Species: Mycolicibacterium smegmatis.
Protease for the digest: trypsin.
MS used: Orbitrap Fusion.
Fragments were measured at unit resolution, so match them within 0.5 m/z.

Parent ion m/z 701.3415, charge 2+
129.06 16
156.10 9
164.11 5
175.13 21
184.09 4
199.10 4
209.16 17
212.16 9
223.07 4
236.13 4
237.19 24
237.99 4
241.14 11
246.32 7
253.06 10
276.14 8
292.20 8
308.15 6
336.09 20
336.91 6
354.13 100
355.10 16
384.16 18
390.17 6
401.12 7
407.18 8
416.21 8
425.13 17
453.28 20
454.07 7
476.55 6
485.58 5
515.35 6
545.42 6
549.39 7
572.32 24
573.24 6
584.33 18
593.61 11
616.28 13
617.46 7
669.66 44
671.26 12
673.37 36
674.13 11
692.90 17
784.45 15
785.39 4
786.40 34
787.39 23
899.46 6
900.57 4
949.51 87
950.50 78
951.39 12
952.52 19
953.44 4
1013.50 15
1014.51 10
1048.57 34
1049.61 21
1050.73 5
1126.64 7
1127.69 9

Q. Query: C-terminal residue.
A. Arginine (R)

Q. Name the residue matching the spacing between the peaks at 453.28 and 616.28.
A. The interval measures 163.00 and matches tyrosine (Y), residue mass 163.06.

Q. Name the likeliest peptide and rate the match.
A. TDHVYITGNPER 99%

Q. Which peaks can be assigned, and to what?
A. 175.13 is y1, 401.12 is y3, 515.35 is y4, 572.32 is y5, 673.37 is y6, 786.40 is y7, 949.51 is y8, 1048.57 is y9, 593.61 is y10^2, 354.13 is b3, 453.28 is b4, 616.28 is b5, 384.16 is y3-NH3, 584.33 is y10-H2O^2, 199.10 is b2-H2O, 336.09 is b3-H2O, 355.10 is b3 iso1, 573.24 is y5 iso1, 787.39 is y7 iso1, 1049.61 is y9 iso1

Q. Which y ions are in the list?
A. y1, y3, y4, y5, y6, y7, y8, y9 and y10.

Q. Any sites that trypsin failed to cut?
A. Missed sites: 0.

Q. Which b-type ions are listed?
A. b3, b4 and b5.

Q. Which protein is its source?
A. biotin carboxylase (MSMEG_4716, A0R1D8), residues 510 to 521 (not unique: other genes encoding it, 1).